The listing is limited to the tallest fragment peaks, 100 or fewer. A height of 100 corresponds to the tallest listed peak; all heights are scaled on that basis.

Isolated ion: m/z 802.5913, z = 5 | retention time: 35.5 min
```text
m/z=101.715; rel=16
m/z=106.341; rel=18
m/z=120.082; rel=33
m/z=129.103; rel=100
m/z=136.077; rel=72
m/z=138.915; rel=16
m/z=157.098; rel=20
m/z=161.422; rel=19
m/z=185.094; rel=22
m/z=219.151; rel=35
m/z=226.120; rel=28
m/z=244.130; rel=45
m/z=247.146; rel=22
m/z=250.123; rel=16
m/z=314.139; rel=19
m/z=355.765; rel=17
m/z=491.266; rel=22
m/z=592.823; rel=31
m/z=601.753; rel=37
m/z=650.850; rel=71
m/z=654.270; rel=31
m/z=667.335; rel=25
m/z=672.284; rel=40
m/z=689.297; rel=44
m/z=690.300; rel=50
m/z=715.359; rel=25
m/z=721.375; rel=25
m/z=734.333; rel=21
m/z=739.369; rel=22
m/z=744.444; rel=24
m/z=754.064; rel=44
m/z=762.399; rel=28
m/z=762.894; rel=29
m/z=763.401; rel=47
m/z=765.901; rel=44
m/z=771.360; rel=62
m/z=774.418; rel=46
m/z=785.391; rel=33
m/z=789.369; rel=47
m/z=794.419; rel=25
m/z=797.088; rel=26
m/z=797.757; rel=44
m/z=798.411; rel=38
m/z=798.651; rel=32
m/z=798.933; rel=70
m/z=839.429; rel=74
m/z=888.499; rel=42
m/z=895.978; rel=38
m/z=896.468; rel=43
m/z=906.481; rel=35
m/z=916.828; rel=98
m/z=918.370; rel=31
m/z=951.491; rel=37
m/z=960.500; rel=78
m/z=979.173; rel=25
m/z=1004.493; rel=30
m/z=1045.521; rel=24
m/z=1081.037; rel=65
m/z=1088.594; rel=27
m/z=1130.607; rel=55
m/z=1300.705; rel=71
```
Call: TTEEGTAVPDGGYAQGGDINGVELFTEPDSLGSPVWSKK, probable, 90%
Mods: none
Formula: C175H266N44O64
Theoretical neutral mass: 4007.8913 Da
Error: +7.2 ppm
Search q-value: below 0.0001
From protein: Adenylyl-sulfate reductase (DEACI_0464, A0A8S0Y1R2)
Measured neutral mass: 4007.920 Da
Fragment assignments: 120.082 = F immonium, 129.103 = y1-H2O, 136.077 = Y immonium, 185.094 = b2-H2O, 314.139 = b3-H2O, 650.850 = y12(2+), 672.284 = b7-H2O, 690.300 = b7, 744.444 = y6, 765.901 = y14(2+), 771.360 = b8-H2O, 789.369 = b8, 839.429 = y15(2+), 888.499 = y8, 895.978 = y16(2+), 951.491 = y17-H2O(2+), 960.500 = y17(2+), 1300.705 = y12

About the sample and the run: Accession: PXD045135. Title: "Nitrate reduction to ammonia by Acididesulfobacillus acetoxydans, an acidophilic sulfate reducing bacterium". The analysed material came from Acididesulfobacillus acetoxydans. Sample conditions: strain: DSM 29876; material: cells; medium: anoxic basal medium with glycerol and yeast extract; time: mid-exponential phase; treatment: sulfate as electron acceptor (20 mM sulfate). Cleavage enzyme: trypsin. Instrument used: Orbitrap Exploris 480. Fragmentation used: HCD.